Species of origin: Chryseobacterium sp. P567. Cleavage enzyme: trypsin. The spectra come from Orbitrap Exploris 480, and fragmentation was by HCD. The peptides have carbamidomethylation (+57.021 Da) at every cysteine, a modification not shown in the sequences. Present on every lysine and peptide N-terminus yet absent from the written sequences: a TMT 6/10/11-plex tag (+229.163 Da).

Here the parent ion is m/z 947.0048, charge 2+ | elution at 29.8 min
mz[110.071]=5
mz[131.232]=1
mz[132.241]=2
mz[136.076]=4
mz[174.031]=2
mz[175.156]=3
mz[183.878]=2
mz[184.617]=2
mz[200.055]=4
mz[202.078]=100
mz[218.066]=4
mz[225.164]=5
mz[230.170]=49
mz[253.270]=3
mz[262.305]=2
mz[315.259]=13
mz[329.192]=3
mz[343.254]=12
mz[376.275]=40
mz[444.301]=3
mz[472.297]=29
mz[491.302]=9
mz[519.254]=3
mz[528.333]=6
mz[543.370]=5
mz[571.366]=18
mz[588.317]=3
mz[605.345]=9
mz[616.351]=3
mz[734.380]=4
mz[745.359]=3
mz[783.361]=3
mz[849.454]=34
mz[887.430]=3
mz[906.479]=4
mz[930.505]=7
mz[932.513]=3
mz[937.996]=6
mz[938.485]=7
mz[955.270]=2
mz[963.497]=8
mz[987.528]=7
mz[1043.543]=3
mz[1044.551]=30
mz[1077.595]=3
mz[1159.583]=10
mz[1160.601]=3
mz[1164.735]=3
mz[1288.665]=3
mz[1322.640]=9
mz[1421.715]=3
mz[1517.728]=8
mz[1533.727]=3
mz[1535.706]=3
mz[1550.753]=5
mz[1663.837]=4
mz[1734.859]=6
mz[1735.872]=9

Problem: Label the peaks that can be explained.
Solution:
376.275 y1 +K
491.302 y2 +D
605.345 y3 +N
734.380 y4 +E
930.505 y6 +PV
987.528 y7 +G
1044.551 y8 +G
1159.583 y9 +D
1322.640 y10 +Y
1421.715 y11 +V
1550.753 y12 +E
343.254 b1 +I
472.297 b2 +E
571.366 b3 +V
849.454 b5 +YD
906.479 b6 +G
963.497 b7 +G
1288.665 b10 +PVE
1517.728 b12 +ND
588.317 y3-NH3
1533.727 y12-NH3
315.259 a1
444.301 a2
543.370 a3
937.996 prec-H2O++
938.485 prec-NH3++
136.076 Imm-Y
230.170 whole tag

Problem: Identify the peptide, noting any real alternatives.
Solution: IEVYDGGPVENDK 99%

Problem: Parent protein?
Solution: YqgE/AlgH family protein (EG352_10765, A0A5R9PNV9, Chryseobacterium indologenes), residues 60 to 72; the same sequence is also encoded elsewhere (other genes: 4).

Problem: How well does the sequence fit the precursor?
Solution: Using the theoretical m/z of 947.0039, one obtains an error of +0.9 ppm.

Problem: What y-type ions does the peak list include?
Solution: y1, y2, y3, y4, y6, y7, y8, y9, y10, y11 and y12.

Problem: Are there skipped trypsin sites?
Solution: There are none.